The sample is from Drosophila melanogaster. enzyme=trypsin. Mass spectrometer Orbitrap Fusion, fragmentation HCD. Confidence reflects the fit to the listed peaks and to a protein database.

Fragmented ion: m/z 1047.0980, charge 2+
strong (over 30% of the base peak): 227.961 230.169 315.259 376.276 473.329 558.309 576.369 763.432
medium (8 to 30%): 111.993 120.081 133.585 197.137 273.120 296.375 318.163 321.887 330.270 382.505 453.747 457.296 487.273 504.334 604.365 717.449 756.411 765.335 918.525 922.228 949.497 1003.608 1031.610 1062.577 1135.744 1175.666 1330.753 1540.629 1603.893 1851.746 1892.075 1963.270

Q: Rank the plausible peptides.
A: [+229.1629]-INFLNSIIADMQQK[+229.1629] (0.99)

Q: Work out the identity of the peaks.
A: imm F 120.081, cleaved tag 230.169, a1 315.259, y1 376.276, b2 457.296, y2 504.334, a3 576.369, b3 604.365, b4 717.449, y4 763.432, b6 918.525, y6 949.497, a7 1003.608, b7 1031.610, y7 1062.577, y8 1175.666, b10 1330.753

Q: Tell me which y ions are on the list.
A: y1, y2, y4, y6, y7 and y8.

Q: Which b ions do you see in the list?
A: b2, b3, b4, b6, b7 and b10.

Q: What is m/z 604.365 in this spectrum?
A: That's b3 at m/z 604.365, in other words the first 3 residues (INF), charge 1+.

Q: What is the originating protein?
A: Restin homolog (CLIP-190, Q9VJE5), residues 1573 to 1586.